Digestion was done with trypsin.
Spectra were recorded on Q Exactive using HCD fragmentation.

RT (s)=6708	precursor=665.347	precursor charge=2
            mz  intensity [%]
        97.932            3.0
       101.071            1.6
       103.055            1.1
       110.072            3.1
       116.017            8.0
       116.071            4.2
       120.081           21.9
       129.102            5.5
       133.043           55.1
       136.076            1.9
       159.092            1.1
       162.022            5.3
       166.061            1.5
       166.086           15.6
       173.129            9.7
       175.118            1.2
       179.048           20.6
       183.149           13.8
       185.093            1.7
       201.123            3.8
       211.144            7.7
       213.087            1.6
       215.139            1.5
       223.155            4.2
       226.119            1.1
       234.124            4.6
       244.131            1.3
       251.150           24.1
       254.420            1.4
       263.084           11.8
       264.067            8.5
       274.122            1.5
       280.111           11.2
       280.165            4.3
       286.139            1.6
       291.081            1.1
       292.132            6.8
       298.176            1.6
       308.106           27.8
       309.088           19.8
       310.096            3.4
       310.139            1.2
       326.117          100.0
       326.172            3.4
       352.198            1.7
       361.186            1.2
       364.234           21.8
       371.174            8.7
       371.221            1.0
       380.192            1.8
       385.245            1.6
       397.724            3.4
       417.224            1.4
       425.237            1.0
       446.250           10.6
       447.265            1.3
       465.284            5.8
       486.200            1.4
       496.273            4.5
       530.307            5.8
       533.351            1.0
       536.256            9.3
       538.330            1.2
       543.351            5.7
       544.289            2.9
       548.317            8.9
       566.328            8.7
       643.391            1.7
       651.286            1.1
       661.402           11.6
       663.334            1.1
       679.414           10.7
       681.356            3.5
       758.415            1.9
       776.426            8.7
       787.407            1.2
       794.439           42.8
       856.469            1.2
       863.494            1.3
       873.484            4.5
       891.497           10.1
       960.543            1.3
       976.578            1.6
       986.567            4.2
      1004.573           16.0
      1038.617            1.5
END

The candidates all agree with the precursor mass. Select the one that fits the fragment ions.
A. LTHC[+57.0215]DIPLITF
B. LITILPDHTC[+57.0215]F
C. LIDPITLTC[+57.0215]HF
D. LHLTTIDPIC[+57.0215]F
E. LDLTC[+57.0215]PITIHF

Pick D, LHLTTIDPIC[+57.0215]F. The counts of b and y ions that match are 3 for A, 3 for B, 1 for C, 14 for D and 1 for E.

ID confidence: 99%
Interpreted peaks: 326.12 y(2) | 133.04 imm(C(cam)) | 794.44 b(7) | 308.11 y(2)-H2O | 251.15 b(2) | 120.08 imm(F) | 364.23 b(3) | 1004.57 b(9) | 166.09 y(1) | 183.15 int. PI-CO | 661.40 b(6)-H2O | 679.41 b(6) | 446.25 b(8)++ | 891.50 b(8) | 536.26 y(4) | 548.32 b(5)-H2O | 371.17 int. PIC[+57.0215] | 566.33 b(5) | 776.43 b(7)-H2O | 211.14 int. PI | 465.28 b(4) | 873.48 b(8)-H2O | 223.16 a(2) | 986.57 b(9)-H2O | 397.72 b(7)++ | 326.17 int. IDP | 110.07 imm(H) | 352.20 int. HLT | 185.09 int. DP-CO | 213.09 int. DP | 976.58 a(9) | 274.12 int. IC[+57.0215] | 215.14 int. LT | 486.20 int. DPIC[+57.0215] | 863.49 a(8) | 651.29 y(5)